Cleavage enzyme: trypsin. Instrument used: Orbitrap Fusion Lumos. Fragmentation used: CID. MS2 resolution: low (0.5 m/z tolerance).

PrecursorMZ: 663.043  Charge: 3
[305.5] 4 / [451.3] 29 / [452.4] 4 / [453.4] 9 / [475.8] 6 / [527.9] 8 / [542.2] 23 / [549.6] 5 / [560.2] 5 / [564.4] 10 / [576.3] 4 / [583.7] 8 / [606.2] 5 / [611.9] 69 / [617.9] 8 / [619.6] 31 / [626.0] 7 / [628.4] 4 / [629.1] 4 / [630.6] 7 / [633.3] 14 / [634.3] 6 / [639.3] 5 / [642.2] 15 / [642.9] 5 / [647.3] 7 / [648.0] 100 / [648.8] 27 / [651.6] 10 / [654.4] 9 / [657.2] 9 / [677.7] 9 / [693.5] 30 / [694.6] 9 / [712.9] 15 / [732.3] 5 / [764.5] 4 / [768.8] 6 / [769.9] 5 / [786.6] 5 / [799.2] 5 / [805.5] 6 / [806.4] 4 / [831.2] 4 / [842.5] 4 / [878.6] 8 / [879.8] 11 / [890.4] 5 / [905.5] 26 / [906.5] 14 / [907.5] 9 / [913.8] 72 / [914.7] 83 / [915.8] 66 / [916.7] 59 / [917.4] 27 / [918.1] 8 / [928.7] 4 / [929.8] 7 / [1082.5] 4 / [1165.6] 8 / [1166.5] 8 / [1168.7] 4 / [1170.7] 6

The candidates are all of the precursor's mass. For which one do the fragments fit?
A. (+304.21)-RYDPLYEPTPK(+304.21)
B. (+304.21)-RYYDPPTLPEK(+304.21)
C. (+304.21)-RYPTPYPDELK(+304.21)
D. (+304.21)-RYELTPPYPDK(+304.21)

Answer: C
In terms of matched b and y ions, the counts are 3 for A, 3 for B, 12 for C and 3 for D.

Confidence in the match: 95%
Peak assignments: b8^2+ = 648.0; y3 = 693.5; y1 = 451.3; y5 = 905.5; b6^2+ = 542.2; y5 13C = 906.5; y2 = 564.4; precursor-18^3+ = 657.2; y3 13C = 694.6; y5^2+ = 453.4; y7^2+ = 583.7; y7 = 1165.6; b4-17 = 805.5; y1 13C = 452.4; b6 = 1082.5